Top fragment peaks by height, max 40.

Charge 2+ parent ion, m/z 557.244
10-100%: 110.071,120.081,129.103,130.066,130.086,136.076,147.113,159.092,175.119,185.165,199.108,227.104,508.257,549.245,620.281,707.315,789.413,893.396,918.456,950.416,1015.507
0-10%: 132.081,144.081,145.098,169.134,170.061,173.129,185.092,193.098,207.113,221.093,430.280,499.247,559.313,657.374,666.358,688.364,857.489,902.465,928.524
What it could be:
#1 YGWSANMER (confident)
Elemental formula: C48H68N14O15S
Share of listed intensity explained: 52%
Ion assignments: 136.076 = imm Y | 159.092 = imm W | 707.315 = y6 | 175.119 = y1 | 950.416 = y8 | 620.281 = y5 | 893.396 = y7 | 549.245 = y4 | 221.093 = b2 | 193.098 = a2

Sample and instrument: Peptides were produced with trypsin as the protease. Fragmentation was carried out by HCD.